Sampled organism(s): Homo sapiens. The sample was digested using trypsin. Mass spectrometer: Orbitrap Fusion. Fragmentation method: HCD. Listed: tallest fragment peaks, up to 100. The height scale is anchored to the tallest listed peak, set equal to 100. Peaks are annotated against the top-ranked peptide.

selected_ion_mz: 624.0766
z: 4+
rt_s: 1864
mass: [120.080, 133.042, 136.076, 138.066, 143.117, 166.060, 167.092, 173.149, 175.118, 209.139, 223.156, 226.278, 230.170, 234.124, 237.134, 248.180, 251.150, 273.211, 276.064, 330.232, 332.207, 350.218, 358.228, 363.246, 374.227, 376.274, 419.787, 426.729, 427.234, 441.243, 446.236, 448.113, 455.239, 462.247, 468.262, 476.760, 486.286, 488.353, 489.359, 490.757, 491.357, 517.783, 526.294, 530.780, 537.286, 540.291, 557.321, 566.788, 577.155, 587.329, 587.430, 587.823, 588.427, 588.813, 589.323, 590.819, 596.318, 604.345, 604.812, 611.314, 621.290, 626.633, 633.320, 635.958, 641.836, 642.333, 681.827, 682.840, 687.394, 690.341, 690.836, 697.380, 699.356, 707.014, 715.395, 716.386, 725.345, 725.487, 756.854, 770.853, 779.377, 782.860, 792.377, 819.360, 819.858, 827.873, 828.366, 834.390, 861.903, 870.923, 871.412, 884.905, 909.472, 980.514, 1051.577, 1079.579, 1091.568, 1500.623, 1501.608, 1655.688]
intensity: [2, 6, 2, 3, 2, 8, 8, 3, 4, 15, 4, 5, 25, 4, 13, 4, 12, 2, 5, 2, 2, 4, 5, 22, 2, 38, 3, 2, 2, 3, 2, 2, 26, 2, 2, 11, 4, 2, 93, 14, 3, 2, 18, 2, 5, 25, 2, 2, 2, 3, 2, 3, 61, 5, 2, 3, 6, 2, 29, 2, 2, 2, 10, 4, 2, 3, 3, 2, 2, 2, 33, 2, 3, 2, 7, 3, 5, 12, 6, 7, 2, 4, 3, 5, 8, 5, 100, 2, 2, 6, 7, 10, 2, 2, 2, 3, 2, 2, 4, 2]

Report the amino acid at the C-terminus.
Residue: lysine (K).

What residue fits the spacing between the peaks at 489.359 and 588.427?
The peaks are 99.068 apart, matching valine (V) with residue mass 99.068.

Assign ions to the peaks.
376.274 is y1, 489.359 is y2, 588.427 is y3, 725.487 is y4, 363.246 is y4(2+), 419.787 is y5(2+), 557.321 is y7(2+), 358.228 is b1, 486.286 is b2, 587.329 is b3, 715.395 is b4, 909.472 is b5, 455.239 is b5(2+), 980.514 is b6, 490.757 is b6(2+), 1079.579 is b7, 540.291 is b7(2+), 604.812 is b8(2+), 633.320 is b9(2+), 690.836 is b10(2+), 770.853 is b11(2+), 828.366 is b12(2+), 884.905 is b13(2+), 635.958 is b14(3+), 697.380 is b4-18, 446.236 is b5-18(2+), 681.827 is b10-18(2+), 819.360 is b12-18(2+), 819.858 is b12-17(2+), 330.232 is a1, 687.394 is a4, 1051.577 is a7, 209.139 is int(HV-28), 223.156 is int(IH-28), 237.134 is int(HV), 251.150 is int(IH), 276.064 is int(DC[+57.0215]), 350.218 is int(IHV), 448.113 is int(GDC[+57.0215]D), 133.042 is imm(C(cam)), 230.170 is cleaved tag

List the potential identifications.
[+229.1629]-QQTQH[+57.0215]AVEGDC[+57.0215]DIHVLK[+229.1629]
Match confidence: 90%

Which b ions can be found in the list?
b1, b2, b3, b4, b5, b6, b7, b8, b9, b10, b11, b12, b13 and b14.

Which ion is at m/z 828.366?
mz=828.366; ion=b12(2+); description=the first 12 residues (QQTQHAVEGDCD), charge 2+